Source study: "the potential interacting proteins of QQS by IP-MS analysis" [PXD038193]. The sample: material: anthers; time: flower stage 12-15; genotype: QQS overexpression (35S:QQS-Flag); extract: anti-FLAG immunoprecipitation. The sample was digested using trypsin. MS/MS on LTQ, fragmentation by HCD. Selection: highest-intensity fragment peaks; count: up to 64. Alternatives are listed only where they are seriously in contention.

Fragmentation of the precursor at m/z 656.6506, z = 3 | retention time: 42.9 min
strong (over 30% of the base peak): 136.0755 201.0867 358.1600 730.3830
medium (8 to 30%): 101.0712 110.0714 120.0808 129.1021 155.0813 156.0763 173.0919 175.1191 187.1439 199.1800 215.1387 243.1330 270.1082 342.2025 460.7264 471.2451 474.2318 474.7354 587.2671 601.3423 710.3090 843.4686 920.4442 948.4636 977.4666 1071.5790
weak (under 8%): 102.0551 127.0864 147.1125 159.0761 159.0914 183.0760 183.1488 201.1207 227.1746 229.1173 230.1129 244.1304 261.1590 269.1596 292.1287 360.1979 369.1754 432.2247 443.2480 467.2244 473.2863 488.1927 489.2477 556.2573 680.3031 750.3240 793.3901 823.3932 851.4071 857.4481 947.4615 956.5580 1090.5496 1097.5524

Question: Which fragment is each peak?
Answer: y_1+ +R (175.1191) | y_3+ +YE (467.2244) | y_5+ +NE (710.3090) | y_6+ +L (823.3932) | y_7+ +P (920.4442) | y_7++ (460.7264) | y_8+ +G (977.4666) | y_9+ +L (1090.5496) | b_2+ +TG (159.0761) | b_3+ +A (230.1129) | b_5+ +EE (488.1927) | b_6+ +V (587.2671) | b_7+ +Y (750.3240) | immonium Q (101.0712) | immonium E (102.0551) | immonium Y (136.0755)

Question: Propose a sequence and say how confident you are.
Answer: TGAEEVYQLGPLNEYER (99%)
Probably mixed in: LEDLIEQLNAR, 2+, precursor 657.35. Ions: b_2+ (243.1330) | b_3+ (358.1600) | y_3+ (360.1979) | b_4+ (471.2451) | y_5+ (601.3423) | y_6+ (730.3830) | y_7+ (843.4686) | y_9+ (1071.5790)